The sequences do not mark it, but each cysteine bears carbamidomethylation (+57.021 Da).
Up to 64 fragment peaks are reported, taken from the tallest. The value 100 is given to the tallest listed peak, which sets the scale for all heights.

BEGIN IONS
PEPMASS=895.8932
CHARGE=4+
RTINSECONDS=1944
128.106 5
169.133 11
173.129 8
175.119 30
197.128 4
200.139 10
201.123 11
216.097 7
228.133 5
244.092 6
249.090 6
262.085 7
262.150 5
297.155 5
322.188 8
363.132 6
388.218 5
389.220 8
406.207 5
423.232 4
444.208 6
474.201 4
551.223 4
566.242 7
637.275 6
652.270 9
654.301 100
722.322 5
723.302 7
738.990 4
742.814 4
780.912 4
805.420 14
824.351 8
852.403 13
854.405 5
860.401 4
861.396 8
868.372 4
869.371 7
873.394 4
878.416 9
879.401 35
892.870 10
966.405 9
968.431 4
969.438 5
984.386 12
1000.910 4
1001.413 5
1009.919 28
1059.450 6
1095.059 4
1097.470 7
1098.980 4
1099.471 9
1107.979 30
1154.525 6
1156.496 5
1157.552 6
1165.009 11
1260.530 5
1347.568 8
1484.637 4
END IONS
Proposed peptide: VTNEGTTSTLTM[Oxidation]NPVSFGNEHSYLCTATCESR
Estimated confidence: high, 99%
Modifications: oxidation on M12; Elemental formula: C146H230N42O57S3; Precursor error: -3.2 ppm; Intensity explained: 51%; Bond coverage: 19 of 31; From protein: Vascular cell adhesion protein 1 (VCAM1, P19320); Position in protein: 71-102; Species: Homo sapiens; Neutral mass: 3579.544 Da; Order not shown by the fragments: V1-T2, N3-E4, G5-M12, G18-E20, C29-E30
Labelled peaks: internal PV-CO (169.13) | a2 (173.13) | y1 (175.12) | internal PV (197.13) | b2 (201.12) | internal TN (216.10) | internal NE (244.09) | internal TM[Oxidation] (249.09) | internal M[Oxidation]N (262.09) | y2 (262.15) | b3-H2O (297.16) | internal TM[Oxidation]N (363.13) | b4 (444.21) | y4 (551.22) | y5 (652.27) | y6 (723.30) | y19^3 (738.99) | y12^2 (742.81) | y7 (824.35) | b9-H2O (873.39) | y15^2 (892.87) | y16^2 (966.41) | y8 (984.39) | y17-H2O^2 (1000.91) | y17-NH3^2 (1001.41) | y17^2 (1009.92) | y18^2 (1059.45) | y9 (1097.47) | y19-H2O^2 (1098.98) | y19-NH3^2 (1099.47) | y19^2 (1107.98) | y20-NH3^2 (1156.50) | y20^2 (1165.01) | y10 (1260.53) | y11 (1347.57) | y12 (1484.64)

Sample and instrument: The sample analysed here came from Homo sapiens. The data were collected using HCD fragmentation.